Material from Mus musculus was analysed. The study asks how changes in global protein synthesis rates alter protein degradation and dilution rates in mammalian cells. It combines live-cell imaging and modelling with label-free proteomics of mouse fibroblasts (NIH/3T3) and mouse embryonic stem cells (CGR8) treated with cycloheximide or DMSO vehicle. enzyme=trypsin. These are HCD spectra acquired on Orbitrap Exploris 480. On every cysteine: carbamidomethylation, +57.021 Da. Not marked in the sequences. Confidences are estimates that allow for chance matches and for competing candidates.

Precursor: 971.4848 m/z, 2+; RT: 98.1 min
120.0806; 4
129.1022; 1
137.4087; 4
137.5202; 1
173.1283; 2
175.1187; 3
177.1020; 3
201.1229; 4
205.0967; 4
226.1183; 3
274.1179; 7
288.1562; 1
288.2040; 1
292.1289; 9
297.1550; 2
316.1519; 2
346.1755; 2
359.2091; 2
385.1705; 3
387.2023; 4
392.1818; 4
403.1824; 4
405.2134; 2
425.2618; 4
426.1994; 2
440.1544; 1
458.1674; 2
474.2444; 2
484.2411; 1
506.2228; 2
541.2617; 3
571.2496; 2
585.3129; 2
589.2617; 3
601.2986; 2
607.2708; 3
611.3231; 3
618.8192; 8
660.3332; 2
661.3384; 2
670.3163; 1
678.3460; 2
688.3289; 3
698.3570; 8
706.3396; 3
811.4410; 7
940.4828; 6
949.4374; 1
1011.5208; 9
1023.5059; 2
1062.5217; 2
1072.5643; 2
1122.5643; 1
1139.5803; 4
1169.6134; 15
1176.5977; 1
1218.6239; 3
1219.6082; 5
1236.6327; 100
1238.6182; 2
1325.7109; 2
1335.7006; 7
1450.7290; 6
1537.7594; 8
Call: GFSLSDVPQAEISGEHLR
P(correct): 0.99
Mods: none | Molecular formula: C84H132N24O29 | Monoisotopic mass: 1940.9592 Da | Error: -2.1 ppm | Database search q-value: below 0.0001 | Protein: Glypican-1 (Gpc1, Q9QZF2) | Residues: 43-60 | Measured neutral mass: 1940.955 Da
Peaks accounted for: y1 +R = 175.1187 | y2 +L = 288.2040 | y3 +H = 425.2618 | y5 +GE = 611.3231 | y6 +S = 698.3570 | y7 +I = 811.4410 | y8 +E = 940.4828 | y9 +A = 1011.5208 | y10 +Q = 1139.5803 | y11 +P = 1236.6327 | y11²⁺ = 618.8192 | y12 +V = 1335.7006 | y13 +D = 1450.7290 | y14 +S = 1537.7594 | b2 +GF = 205.0967 | b3 +S = 292.1289 | b4 +L = 405.2134 | b6 +SD = 607.2708 | b7 +V = 706.3396 | y11-H2O = 1218.6239 | y11-NH3 = 1219.6082 | b3-H2O = 274.1179 | b4-H2O = 387.2023 | b6-H2O = 589.2617 | b7-H2O = 688.3289 | a2 = 177.1020 | a7 = 678.3460 | internal SL-CO = 173.1283 | internal SL = 201.1229 | internal PQ = 226.1183 | internal SLS = 288.1562 | internal PQA = 297.1550 | internal LSD = 316.1519 | internal SLSD = 403.1824 | internal PQAE = 426.1994 | Imm-F = 120.0806
Probably mixed in: LYDILGVPPGASENELKK, 2+, precursor 972.03. Ions: b3 = 392.1818 | y10 = 1072.5643 | y11 = 1169.6134 | y13 = 1325.7109